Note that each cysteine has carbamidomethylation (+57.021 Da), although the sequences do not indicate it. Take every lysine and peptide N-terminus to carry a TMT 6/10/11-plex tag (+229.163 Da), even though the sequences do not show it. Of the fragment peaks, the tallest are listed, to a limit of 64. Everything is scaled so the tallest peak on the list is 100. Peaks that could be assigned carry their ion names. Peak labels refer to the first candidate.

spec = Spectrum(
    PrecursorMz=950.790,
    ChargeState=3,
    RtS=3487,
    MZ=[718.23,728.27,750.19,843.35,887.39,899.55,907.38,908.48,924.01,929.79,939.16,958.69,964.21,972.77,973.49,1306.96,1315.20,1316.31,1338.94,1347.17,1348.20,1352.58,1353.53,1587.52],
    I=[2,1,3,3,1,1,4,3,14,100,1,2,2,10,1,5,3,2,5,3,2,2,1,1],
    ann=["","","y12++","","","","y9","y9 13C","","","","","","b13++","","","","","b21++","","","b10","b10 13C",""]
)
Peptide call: GNNNVMSNYEAYKPSTGAM(+15.99)GDR (0.60)
Measured neutral mass: 2849.348 Da

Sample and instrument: The sample is from Homo sapiens. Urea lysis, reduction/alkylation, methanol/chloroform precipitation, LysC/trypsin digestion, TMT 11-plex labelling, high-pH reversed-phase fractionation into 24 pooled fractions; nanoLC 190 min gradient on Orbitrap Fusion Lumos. Sample conditions: run type: fraction series; strain: Jurkat; material: cells; health: T-cell acute lymphoblastic leukemia cell line; time: 4 hours; tmt channels: vehicle (DMSO) x3, ALV1 1 µM, ALV2 1 µM; fraction: 1. Enzymatic digestion was performed using trypsin. Spectra were recorded on Orbitrap Fusion Lumos using CID fragmentation. Fragments were measured at unit resolution, so match them within 0.5 m/z.